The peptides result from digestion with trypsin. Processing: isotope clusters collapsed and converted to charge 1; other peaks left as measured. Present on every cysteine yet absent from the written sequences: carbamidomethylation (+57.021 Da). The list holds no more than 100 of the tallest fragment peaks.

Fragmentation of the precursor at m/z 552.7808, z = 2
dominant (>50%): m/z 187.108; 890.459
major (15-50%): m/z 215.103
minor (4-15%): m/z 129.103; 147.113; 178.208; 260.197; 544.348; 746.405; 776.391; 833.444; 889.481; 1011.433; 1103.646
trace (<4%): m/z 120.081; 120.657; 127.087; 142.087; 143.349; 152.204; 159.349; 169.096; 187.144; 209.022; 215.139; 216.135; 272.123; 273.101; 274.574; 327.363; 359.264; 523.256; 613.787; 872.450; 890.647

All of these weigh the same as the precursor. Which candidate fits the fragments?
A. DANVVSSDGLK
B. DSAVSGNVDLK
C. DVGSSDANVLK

C; DVGSSDANVLK. Matched ions (b and y): 2 for A, 2 for B and 9 for C.

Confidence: 99%
Fragment matches: y1-18 at 129.103 | y1 at 147.113 | a2 at 187.108 | b2 at 215.103 | y2 at 260.197 | b3 at 272.123 | y3 at 359.264 | y5 at 544.348 | y7 at 746.405 | y8 at 833.444 | y9-18 at 872.450 | y9 at 890.459